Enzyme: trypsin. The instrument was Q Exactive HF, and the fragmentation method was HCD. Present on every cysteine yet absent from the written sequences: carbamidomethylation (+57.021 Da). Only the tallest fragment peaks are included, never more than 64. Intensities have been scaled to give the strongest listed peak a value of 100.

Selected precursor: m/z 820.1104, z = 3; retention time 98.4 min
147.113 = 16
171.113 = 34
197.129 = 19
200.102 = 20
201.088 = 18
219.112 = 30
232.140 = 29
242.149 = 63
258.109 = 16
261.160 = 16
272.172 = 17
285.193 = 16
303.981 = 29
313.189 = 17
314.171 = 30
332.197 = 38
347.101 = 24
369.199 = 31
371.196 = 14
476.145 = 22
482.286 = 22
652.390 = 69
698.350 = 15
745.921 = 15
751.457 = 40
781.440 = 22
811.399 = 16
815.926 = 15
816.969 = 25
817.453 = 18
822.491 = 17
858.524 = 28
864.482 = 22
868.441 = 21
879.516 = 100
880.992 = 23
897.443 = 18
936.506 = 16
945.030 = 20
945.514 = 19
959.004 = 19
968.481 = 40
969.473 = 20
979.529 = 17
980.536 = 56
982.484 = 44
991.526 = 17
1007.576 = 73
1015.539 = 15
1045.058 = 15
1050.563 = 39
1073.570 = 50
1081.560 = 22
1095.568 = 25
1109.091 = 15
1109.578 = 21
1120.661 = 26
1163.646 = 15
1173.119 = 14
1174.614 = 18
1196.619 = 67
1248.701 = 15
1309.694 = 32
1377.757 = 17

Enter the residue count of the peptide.
The peptide has 25 residues.

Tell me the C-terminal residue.
Arginine [R].

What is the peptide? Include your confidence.
LGAAGEAQQAALEQLQGAVGLLHGR (very strong)

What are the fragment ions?
232.140 [y2], 369.199 [y3], 482.286 [y4], 652.390 [y6], 751.457 [y7], 822.491 [y8], 879.516 [y9], 1007.576 [y10], 1120.661 [y11], 1377.757 [y13], 745.921 [y14^2+], 781.440 [y15^2+], 816.969 [y16^2+], 880.992 [y17^2+], 945.030 [y18^2+], 980.536 [y19^2+], 1045.058 [y20^2+], 1073.570 [y21^2+], 1109.091 [y22^2+], 1173.119 [y24^2+], 171.113 [b2], 242.149 [b3], 313.189 [b4], 698.350 [b8], 897.443 [b10], 968.481 [b11], 1081.560 [b12], 936.506 [y18-17^2+], 285.193 [a4], 200.102 [internal AQ], 201.088 [internal EA], 258.109 [internal EQ], 314.171 [internal ALE]
Probably mixed in: AFIITINSFGTELSK [z=2] - 147.113 [y1], 219.112 [b2], 332.197 [b3], 868.441 [y8], 982.484 [y9], 1095.568 [y10], 1196.619 [y11], 1309.694 [y12]